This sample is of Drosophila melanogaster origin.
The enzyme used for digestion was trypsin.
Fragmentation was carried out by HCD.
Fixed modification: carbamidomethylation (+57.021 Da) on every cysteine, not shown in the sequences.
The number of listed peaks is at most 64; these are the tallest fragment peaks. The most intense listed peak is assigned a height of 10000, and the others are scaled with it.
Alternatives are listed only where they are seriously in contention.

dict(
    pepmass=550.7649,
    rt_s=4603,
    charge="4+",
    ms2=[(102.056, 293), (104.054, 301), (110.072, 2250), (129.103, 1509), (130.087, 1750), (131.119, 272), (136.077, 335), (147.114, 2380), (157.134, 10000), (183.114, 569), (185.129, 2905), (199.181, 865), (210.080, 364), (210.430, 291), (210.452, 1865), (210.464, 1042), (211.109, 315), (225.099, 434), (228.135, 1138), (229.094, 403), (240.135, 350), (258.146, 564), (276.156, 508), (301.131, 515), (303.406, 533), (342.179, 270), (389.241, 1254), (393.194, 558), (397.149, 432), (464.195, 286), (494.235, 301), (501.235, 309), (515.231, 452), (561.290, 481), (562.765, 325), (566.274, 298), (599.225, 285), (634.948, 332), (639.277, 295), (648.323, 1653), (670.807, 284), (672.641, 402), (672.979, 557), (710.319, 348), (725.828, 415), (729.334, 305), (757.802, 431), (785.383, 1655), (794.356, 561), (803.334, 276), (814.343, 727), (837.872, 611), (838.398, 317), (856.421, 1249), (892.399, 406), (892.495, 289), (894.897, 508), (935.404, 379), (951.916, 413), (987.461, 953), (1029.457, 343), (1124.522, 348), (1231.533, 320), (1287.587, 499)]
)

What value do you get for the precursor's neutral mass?
2199.030 Da. Working: subtract the proton mass 1.00728 from the m/z, then multiply by 4.

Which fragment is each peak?
102.056 = imm(E), 104.054 = imm(M), 110.072 = imm(H), 129.103 = y1-H2O, 130.087 = y1-NH3, 136.077 = imm(Y), 147.114 = y1, 157.134 = a2, 185.129 = b2, 225.099 = SH internal, 228.135 = LN internal, 229.094 = NN internal, 258.146 = y2-H2O, 276.156 = y2, 301.131 = HY internal, 342.179 = LNN internal, 389.241 = y3, 393.194 = y7++, 397.149 = HSGD internal, 464.195 = HYY internal, 494.235 = y9++, 561.290 = y5, 562.765 = y10++, 634.948 = y16+++, 648.323 = y6, 672.641 = y17+++, 672.979 = y17+++ isotope, 725.828 = y12++, 785.383 = y7, 794.356 = y13++, 837.872 = y14++, 856.421 = y8, 894.897 = y15++, 951.916 = y16++, 987.461 = y9, 1124.522 = y10, 1287.587 = y11

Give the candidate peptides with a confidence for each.
ALLNNSHYYHMAHSGDLEK [99%]